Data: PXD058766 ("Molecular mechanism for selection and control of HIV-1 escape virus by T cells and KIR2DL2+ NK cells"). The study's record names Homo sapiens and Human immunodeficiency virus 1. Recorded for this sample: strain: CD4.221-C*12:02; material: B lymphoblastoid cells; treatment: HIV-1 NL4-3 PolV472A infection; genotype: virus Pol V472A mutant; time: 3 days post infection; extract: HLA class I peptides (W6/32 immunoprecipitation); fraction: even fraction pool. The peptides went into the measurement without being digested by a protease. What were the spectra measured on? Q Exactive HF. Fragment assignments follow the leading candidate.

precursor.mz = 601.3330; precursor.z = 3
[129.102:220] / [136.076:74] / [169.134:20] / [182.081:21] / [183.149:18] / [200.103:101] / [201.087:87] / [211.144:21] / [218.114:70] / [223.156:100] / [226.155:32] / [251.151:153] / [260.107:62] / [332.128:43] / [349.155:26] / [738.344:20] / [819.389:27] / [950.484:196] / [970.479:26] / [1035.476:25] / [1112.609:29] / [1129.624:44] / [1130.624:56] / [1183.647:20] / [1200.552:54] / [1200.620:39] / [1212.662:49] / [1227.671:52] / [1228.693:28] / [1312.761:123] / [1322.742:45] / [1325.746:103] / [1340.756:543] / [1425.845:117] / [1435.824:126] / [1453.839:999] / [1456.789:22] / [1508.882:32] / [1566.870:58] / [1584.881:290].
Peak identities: y(2) +QA at 218.114, y(3) +M at 349.155, b(2) +KP at 226.155, b(10) at 1130.624, b(11) +P at 1227.671, b(12) +L at 1340.756, b(13) +L at 1453.839, b(14) +M at 1584.881, y(2)-H2O at 200.103, y(2)-NH3 at 201.087, y(3)-NH3 at 332.128, b(10)-H2O at 1112.609, b(12)-H2O at 1322.742, b(13)-H2O at 1435.824, b(14)-H2O at 1566.870, a(12) at 1312.761, a(13) at 1425.845, int. PL-CO at 183.149, int. PL at 211.144, int. MQ at 260.107
Putative peptide: KPVSKMRMATPLLMQA
Reliability: 0.90
Chemical formula: C78H140N22O20S3
Monoisotopic mass: 1800.9776 Da
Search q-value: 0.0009
Residues the ladder does not order: K1-P2, V3-T10, Q15-A16